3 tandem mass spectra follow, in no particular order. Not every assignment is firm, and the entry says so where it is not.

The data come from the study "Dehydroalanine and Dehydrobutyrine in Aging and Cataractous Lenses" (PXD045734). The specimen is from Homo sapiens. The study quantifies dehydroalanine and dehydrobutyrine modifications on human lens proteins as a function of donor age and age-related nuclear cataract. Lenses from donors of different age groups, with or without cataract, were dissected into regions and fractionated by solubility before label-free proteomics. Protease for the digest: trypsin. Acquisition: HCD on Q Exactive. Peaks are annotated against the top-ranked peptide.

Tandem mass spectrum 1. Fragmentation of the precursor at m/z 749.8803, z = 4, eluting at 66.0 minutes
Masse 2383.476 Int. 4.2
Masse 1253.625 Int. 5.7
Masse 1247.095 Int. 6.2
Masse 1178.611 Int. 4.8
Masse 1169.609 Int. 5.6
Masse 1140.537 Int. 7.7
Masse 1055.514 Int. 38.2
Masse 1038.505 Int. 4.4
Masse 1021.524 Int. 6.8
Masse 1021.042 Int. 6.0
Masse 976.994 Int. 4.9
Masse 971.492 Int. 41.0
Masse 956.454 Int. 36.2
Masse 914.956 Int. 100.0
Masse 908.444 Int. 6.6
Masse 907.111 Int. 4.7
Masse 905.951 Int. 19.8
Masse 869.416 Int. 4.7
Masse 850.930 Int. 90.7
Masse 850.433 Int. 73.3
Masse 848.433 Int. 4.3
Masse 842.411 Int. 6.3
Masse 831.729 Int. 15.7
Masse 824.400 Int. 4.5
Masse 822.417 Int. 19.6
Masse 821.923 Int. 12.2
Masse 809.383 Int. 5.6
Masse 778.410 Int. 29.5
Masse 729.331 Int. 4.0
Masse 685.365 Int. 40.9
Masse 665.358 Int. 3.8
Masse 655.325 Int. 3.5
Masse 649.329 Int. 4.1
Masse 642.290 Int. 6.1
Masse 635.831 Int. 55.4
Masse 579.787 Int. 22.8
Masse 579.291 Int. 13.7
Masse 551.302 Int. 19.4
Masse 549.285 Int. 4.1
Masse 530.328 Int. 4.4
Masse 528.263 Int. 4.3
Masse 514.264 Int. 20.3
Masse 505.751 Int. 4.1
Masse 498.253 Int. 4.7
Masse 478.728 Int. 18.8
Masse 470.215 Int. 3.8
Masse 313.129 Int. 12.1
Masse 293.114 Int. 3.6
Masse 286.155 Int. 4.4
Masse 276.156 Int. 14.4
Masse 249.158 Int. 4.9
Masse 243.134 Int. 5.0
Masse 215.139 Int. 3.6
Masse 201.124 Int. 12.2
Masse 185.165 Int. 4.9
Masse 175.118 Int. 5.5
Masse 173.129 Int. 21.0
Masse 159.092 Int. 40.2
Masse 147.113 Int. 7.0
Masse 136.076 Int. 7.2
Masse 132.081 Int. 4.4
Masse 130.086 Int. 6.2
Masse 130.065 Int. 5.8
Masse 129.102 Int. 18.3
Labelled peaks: 175.118 y1 +R; 130.086 y3 3+ +RG; 551.302 y4 +Y; 276.156 y4 2+; 665.358 y5 +N; 579.291 y9 2+; 635.831 y10 2+ +L; 685.365 y11 2+ +V; 778.410 y12 2+ +W; 821.923 y13 2+ +S; 850.433 y14 2+ +G; 914.956 y15 2+ +E; 971.492 y16 2+ +L; 1021.042 y17 2+ +V; 642.290 b5; 729.331 b6 +S; 842.411 b7 +L; 956.454 b8 +N; 478.728 b8 2+; 1055.514 b9 +V; 528.263 b9 2+; 649.329 b11 2+ +LE; 848.433 y7-NH3; 1140.537 y9-NH3; 1253.625 y10-NH3; 905.951 y15-H2O 2+; 1169.609 y20-NH3 2+; 313.129 b5-NH3 2+; 824.400 b7-H2O; 470.215 b8-NH3 2+; 1038.505 b9-NH3; 173.129 int SL-CO; 201.124 int SL; 215.139 int EI-CO; 243.134 int EI; 286.155 int WV; 293.114 int YE; 136.076 immonium Y; 159.092 immonium W; 850.930 y14 2+ isotope
Best hit: FN(deam)EIHSLNVLEGSWVLYELSNYRGR
Confidence: 95%
Not ruled out: n/a
Bonds covered: 16 of 24 | From protein: Gamma-crystallin D (CRYGD, P07320) | Neutral mass: 2995.492 Da

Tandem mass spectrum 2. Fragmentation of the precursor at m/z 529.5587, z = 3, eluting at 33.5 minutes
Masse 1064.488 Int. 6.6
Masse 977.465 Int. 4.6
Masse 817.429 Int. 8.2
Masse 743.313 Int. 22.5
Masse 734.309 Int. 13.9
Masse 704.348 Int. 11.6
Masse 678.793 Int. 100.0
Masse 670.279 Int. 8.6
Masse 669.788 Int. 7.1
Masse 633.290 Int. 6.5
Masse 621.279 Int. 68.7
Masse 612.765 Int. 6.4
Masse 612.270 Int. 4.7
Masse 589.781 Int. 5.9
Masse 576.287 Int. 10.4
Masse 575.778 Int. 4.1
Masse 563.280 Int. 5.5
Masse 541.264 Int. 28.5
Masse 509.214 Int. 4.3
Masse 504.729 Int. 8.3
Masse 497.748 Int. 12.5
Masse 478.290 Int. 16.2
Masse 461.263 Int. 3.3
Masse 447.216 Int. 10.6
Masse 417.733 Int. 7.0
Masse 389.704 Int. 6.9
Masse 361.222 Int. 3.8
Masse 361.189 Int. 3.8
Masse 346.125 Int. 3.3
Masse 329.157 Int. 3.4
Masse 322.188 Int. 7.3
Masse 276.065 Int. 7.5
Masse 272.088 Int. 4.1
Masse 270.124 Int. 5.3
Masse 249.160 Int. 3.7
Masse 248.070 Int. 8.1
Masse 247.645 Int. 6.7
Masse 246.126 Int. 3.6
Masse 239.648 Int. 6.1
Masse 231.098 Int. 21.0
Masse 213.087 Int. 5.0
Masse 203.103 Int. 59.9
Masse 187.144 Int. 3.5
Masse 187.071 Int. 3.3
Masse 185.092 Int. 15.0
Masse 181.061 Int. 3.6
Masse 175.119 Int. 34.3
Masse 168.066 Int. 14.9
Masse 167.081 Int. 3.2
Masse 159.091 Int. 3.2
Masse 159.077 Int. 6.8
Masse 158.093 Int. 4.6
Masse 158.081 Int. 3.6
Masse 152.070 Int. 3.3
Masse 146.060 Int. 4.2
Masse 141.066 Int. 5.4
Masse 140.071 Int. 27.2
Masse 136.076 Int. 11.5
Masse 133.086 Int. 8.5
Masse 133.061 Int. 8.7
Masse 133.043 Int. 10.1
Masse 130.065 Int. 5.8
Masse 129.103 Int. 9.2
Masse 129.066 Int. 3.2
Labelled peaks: 175.119 y1 +R; 322.188 y2 +F; 478.290 y3 +R; 239.648 y3 2+; 361.189 y5 2+ +QD; 417.733 y6 2+ +L; 497.748 y7 2+ +C(cam); 541.264 y8 2+ +S; 621.279 y9 2+ +C(cam); 678.793 y10 2+ +D; 743.313 y11 2+ +E; 231.098 b2 +TE; 346.125 b3 +D; 158.093 y1-NH3; 461.263 y3-NH3; 576.287 y4-NH3; 704.348 y5-NH3; 817.429 y6-NH3; 977.465 y7-NH3; 1064.488 y8-NH3; 612.270 y9-H2O 2+; 612.765 y9-NH3 2+; 669.788 y10-H2O 2+; 670.279 y10-NH3 2+; 734.309 y11-H2O 2+; 213.087 b2-H2O; 203.103 a2; 248.070 int C(cam)S; 276.065 int DC(cam); 133.043 immonium C(cam)
Best hit: TEDC(cam)SC(cam)LQDRFR
Confidence: 99%
Not ruled out: n/a
Bonds covered: 10 of 11 | From protein: Gamma-crystallin D (CRYGD, P07320) | Neutral mass: 1585.654 Da

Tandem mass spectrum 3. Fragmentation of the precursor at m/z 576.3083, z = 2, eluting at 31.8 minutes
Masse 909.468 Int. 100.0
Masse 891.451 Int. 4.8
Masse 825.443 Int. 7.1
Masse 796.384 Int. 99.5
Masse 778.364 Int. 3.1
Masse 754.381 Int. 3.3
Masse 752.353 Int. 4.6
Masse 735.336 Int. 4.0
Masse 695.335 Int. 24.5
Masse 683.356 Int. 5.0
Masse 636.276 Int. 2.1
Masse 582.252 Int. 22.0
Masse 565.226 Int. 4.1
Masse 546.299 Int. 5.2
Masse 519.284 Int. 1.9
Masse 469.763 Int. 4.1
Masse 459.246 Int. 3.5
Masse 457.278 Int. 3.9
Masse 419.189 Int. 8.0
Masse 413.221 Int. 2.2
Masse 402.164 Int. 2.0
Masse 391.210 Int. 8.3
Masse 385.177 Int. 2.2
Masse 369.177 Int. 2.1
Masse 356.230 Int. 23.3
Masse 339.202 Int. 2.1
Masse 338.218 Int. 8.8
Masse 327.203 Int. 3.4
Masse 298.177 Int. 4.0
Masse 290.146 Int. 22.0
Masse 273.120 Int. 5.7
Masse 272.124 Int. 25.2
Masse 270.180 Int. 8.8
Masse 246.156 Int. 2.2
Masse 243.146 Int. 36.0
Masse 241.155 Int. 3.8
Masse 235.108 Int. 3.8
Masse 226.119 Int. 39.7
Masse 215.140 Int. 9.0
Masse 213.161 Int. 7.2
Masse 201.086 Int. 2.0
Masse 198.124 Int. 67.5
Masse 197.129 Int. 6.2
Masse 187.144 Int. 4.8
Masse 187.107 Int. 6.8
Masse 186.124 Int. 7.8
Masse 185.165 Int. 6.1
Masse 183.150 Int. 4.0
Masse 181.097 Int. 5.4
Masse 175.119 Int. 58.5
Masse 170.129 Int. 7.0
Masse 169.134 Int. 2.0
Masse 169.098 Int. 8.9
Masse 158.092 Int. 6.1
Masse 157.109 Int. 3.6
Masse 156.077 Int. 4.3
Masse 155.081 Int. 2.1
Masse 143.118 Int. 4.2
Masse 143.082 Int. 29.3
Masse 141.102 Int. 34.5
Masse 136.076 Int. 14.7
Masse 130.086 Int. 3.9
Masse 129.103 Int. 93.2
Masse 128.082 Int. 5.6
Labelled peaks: 175.119 y1 +R; 290.146 y2 +D; 419.189 y3 +E; 582.252 y4 +Y; 695.335 y5 +L; 796.384 y6 +T; 909.468 y7 +I; 519.284 y8 2+ +K; 243.146 b2 +(cam)-GK; 356.230 b3 +I; 457.278 b4 +T; 157.109 y1-H2O; 158.092 y1-NH3; 273.120 y2-NH3; 402.164 y3-NH3; 565.226 y4-NH3; 891.451 y7-H2O; 226.119 b2-NH3; 338.218 b3-H2O; 339.202 b3-NH3; 187.144 int IT-CO; 197.129 int IT-H2O; 215.140 int IT; 136.076 immonium Y
Best hit: (cam)-GKITLYEDR
Confidence: 75%
Not ruled out: GK(cam)ITLYEDR (10%)
From protein: Gamma-crystallin D (CRYGD, P07320) | Neutral mass: 1150.602 Da